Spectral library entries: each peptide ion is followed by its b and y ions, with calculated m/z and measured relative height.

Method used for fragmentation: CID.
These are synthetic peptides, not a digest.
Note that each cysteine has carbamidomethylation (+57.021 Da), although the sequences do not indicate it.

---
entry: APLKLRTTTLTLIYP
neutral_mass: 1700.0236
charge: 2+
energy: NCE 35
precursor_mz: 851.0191
mzs: [1422.904, 1309.820, 1196.736, 1095.688, 820.482, 815.501, 793.487, 780.509, 711.956, 655.414, 646.385, 279.134]
intensities: [70, 20, 20, 50, 20, 10, 999, 10, 649, 110, 30, 20]
annotation: ["b13", "b12", "b11", "b10", "y7", "y14(2+)", "b14(2+)", "b7", "b13(2+)", "b12(2+)", "y11(2+)", "y2"]

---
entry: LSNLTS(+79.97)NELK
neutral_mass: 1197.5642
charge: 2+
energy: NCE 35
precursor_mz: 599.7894
mzs: [1085.487, 1052.466, 998.455, 939.382, 884.412, 810.339, 771.328, 696.296, 670.281, 543.247, 529.298, 503.282, 499.731, 442.710, 428.250, 389.239, 386.168, 335.644, 315.166, 260.197, 201.123]
intensities: [90, 170, 330, 110, 260, 20, 559, 80, 999, 430, 619, 470, 430, 60, 370, 70, 10, 30, 300, 170, 120]
annotation: ["y9", "b9", "y8", "b8", "y7", "b7", "y6", "b6", "y5", "y9(2+)", "b5", "y4", "y8(2+)", "y7(2+)", "b4", "y3", "y6(2+)", "y5(2+)", "b3", "y2", "b2"]

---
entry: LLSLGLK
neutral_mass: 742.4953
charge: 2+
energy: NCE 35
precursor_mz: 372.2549
mzs: [630.419, 517.334, 430.302, 317.218, 314.207, 227.175]
intensities: [100, 999, 20, 20, 20, 290]
annotation: ["y6", "y5", "y4", "y3", "b3", "b2"]

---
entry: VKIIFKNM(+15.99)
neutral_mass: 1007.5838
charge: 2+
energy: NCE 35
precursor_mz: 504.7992
mzs: [843.545, 781.428, 729.502, 668.344, 601.407, 555.260, 455.265, 454.339, 422.276, 408.191, 391.217, 365.255, 341.255, 280.096, 228.171, 227.673, 166.053]
intensities: [20, 999, 60, 589, 90, 470, 330, 140, 30, 120, 30, 10, 220, 60, 290, 20, 10]
annotation: ["b7", "y6", "b6", "y5", "b5", "y4", "y7(2+)", "b4", "b7(2+)", "y3", "y6(2+)", "b6(2+)", "b3", "y2", "b2", "b4(2+)", "y1"]

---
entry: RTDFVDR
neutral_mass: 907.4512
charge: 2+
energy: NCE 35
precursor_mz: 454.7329
mzs: [752.357, 734.347, 651.310, 619.320, 536.283, 520.251, 389.214, 373.183, 290.146, 258.156, 175.119]
intensities: [200, 999, 90, 200, 689, 90, 20, 589, 20, 30, 569]
annotation: ["y6", "b6", "y5", "b5", "y4", "b4", "y3", "b3", "y2", "b2", "y1"]

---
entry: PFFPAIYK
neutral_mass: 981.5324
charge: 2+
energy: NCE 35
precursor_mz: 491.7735
mzs: [885.487, 836.434, 738.419, 673.371, 591.350, 560.287, 443.247, 423.260, 392.197, 369.713, 310.176, 245.128, 147.113]
intensities: [230, 60, 999, 60, 460, 20, 10, 20, 150, 10, 50, 290, 10]
annotation: ["y7", "b7", "y6", "b6", "y5", "b5", "y7(2+)", "y3", "b3", "y6(2+)", "y2", "b2", "y1"]

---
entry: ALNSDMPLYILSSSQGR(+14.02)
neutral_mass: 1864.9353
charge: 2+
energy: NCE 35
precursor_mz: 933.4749
mzs: [1620.794, 1567.778, 1480.746, 1405.703, 1365.719, 1318.671, 1234.679, 1231.639, 1137.626, 1118.555, 1024.542, 1005.471, 897.956, 861.479, 842.408, 841.414, 784.393, 748.395, 683.363, 635.311, 632.271, 617.843, 569.317, 548.279, 501.230, 461.247, 431.243, 386.203, 374.215, 299.171]
intensities: [20, 40, 50, 30, 160, 70, 999, 180, 30, 180, 200, 120, 10, 300, 70, 110, 20, 440, 30, 410, 170, 10, 10, 150, 70, 110, 20, 10, 30, 10]
annotation: ["b15", "y14", "y13", "b13", "y12", "b12", "y11", "b11", "y10", "b10", "y9", "b9", "y16(2+)", "y8", "b8", "y15(2+)", "y14(2+)", "y7", "y12(2+)", "y6", "b6", "y11(2+)", "y10(2+)", "y5", "b5", "y4", "y8(2+)", "b4", "y3", "b3"]

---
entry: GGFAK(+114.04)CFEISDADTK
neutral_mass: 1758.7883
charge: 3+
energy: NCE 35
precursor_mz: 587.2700
mzs: [1124.519, 1025.479, 1011.435, 882.393, 878.410, 823.380, 807.349, 756.825, 749.368, 735.324, 714.327, 699.311, 663.793, 636.284, 606.279, 593.258, 575.294, 562.763, 549.251, 513.243, 506.221, 441.700, 439.709, 434.225, 375.187, 368.166, 363.187, 333.156, 318.645, 288.150, 262.119, 248.160, 217.616]
intensities: [20, 20, 150, 90, 140, 100, 20, 220, 899, 120, 360, 50, 50, 999, 130, 50, 360, 350, 689, 100, 490, 70, 30, 100, 130, 20, 30, 100, 30, 20, 80, 100, 20]
annotation: ["b9", "y9", "b8", "b7", "y8", "y13(2+)", "b14(2+)", "b13(2+)", "y7", "b6", "y11(2+)", "b12(2+)", "b11(2+)", "y6", "b10(2+)", "y10(2+)", "b5", "b9(2+)", "y5", "y9(2+)", "b8(2+)", "b7(2+)", "y8(2+)", "y4", "y7(2+)", "b6(2+)", "y3", "b4", "y6(2+)", "b5(2+)", "b3", "y2", "y4(2+)"]

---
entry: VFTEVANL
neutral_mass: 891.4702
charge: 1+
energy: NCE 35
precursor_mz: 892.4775
mzs: [793.409, 761.383, 647.340, 646.341, 576.303, 545.293, 477.234, 416.250, 348.192, 317.182]
intensities: [20, 779, 999, 230, 639, 80, 300, 120, 30, 10]
annotation: ["y7", "b7", "b6", "y6", "b5", "y5", "b4", "y4", "b3", "y3"]

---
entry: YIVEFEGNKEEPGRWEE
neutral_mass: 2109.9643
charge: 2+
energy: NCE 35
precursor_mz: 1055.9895
mzs: [1834.824, 1735.756, 1648.797, 1606.713, 1459.645, 1338.621, 1330.602, 1273.581, 1209.579, 1159.538, 1080.536, 1031.443, 982.463, 974.458, 952.441, 917.916, 902.400, 868.382, 838.398, 824.902, 803.860, 781.377, 773.358, 730.326, 676.305, 669.814, 665.805, 652.334, 619.283, 505.266, 463.182, 376.223]
intensities: [20, 40, 10, 90, 140, 400, 330, 70, 140, 110, 30, 140, 210, 60, 30, 440, 230, 140, 20, 110, 180, 50, 999, 20, 40, 10, 30, 30, 30, 40, 10, 30]
annotation: ["y15", "y14", "b14", "y13", "y12", "b11", "y11", "y10", "b10", "y9", "b9", "y8", "b16(2+)", "y16(2+)", "b8", "y15(2+)", "y7", "y14(2+)", "b7", "b14(2+)", "y13(2+)", "b6", "y6", "y12(2+)", "y5", "b11(2+)", "y11(2+)", "b5", "y4", "b4", "y3", "b3"]

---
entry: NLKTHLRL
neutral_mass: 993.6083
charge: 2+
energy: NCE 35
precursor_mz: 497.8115
mzs: [880.573, 863.521, 767.489, 707.420, 639.394, 594.336, 538.346, 457.277, 440.790, 432.264, 401.287, 384.248, 356.229, 354.214, 320.200, 288.203, 269.677, 229.142, 228.134]
intensities: [40, 140, 220, 20, 509, 30, 200, 80, 290, 999, 80, 420, 40, 20, 20, 90, 30, 30, 60]
annotation: ["y7", "b7", "y6", "b6", "y5", "b5", "y4", "b4", "y7(2+)", "b7(2+)", "y3", "y6(2+)", "b3", "b6(2+)", "y5(2+)", "y2", "y4(2+)", "b4(2+)", "b2"]

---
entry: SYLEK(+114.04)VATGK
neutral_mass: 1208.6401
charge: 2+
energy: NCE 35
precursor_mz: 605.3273
mzs: [1063.542, 1006.520, 959.552, 905.473, 846.468, 834.436, 735.367, 717.425, 561.811, 493.229, 480.280, 475.287, 453.240, 423.738, 376.219, 364.187, 359.216, 305.182, 251.103, 204.134]
intensities: [90, 190, 410, 310, 440, 200, 140, 330, 50, 80, 999, 290, 20, 50, 280, 110, 70, 320, 240, 100]
annotation: ["b9", "b8", "y8", "b7", "y7", "b6", "b5", "y6", "y9(2+)", "b4", "y8(2+)", "y5", "b7(2+)", "y7(2+)", "y4", "b3", "y6(2+)", "y3", "b2", "y2"]

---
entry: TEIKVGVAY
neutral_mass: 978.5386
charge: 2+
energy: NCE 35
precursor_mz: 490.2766
mzs: [878.498, 798.472, 749.456, 727.435, 636.372, 628.366, 571.345, 508.277, 472.277, 439.753, 409.208, 399.740, 375.231, 352.187, 344.182, 253.118, 231.098, 182.081]
intensities: [20, 400, 999, 230, 240, 20, 50, 40, 140, 70, 50, 619, 20, 10, 120, 170, 490, 320]
annotation: ["y8", "b8", "y7", "b7", "y6", "b6", "b5", "y5", "b4", "y8(2+)", "y4", "b8(2+)", "y7(2+)", "y3", "b3", "y2", "b2", "y1"]

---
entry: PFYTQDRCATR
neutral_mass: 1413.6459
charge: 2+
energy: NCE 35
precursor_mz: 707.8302
mzs: [1240.542, 1139.494, 1068.457, 1007.469, 908.426, 778.362, 752.325, 663.336, 659.304, 637.298, 620.774, 585.770, 570.251, 509.239, 507.234, 504.238, 408.192, 347.204, 332.171, 276.167, 245.128]
intensities: [170, 80, 20, 10, 80, 10, 629, 999, 100, 60, 60, 130, 30, 70, 300, 70, 110, 40, 130, 30, 150]
annotation: ["b10", "b9", "b8", "y8", "b7", "y6", "b6", "y5", "y10(2+)", "b5", "b10(2+)", "y9(2+)", "b9(2+)", "b4", "y4", "y8(2+)", "b3", "y3", "y5(2+)", "y2", "b2"]